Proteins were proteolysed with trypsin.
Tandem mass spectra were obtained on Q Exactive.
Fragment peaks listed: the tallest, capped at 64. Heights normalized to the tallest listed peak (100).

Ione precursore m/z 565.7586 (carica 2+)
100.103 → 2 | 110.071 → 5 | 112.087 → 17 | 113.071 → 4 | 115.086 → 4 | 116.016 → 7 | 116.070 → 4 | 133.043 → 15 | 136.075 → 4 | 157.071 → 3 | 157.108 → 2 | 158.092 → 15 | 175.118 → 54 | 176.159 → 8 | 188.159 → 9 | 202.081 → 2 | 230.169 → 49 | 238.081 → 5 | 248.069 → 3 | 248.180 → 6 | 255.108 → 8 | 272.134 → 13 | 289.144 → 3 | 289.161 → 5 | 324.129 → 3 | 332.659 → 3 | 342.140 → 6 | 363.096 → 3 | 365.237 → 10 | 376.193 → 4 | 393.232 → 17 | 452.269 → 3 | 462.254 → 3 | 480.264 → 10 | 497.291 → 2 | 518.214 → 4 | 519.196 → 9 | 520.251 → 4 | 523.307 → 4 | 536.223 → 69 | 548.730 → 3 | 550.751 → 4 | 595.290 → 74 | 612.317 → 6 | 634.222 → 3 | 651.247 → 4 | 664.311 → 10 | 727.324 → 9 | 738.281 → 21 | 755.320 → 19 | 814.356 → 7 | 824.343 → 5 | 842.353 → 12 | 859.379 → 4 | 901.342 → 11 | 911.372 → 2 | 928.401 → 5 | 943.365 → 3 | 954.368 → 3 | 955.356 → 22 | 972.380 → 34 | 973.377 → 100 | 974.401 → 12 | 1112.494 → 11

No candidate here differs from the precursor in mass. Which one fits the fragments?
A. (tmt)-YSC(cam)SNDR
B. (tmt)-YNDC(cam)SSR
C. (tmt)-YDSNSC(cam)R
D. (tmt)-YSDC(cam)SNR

D

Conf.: almost certain
Peak annotations: 112.087 [imm R-NH3] | 133.043 [imm C(cam)] | 136.075 [imm Y] | 157.108 [y1-H2O] | 158.092 [y1-NH3] | 175.118 [y1] | 202.081 [internal-SN] | 230.169 [cleaved tag] | 248.069 [internal-C(cam)S] | 272.134 [y2-NH3] | 289.161 [y2] | 363.096 [internal-SDC(cam)] | 365.237 [a1] | 376.193 [y3] | 393.232 [b1] | 452.269 [a2] | 462.254 [b2-H2O] | 480.264 [b2] | 518.214 [y4-H2O] | 519.196 [y4-NH3] | 536.223 [y4] | 595.290 [b3] | 634.222 [y5-NH3] | 651.247 [y5] | 727.324 [a4] | 738.281 [y6] | 755.320 [b4] | 814.356 [a5] | 824.343 [b5-H2O] | 842.353 [b5]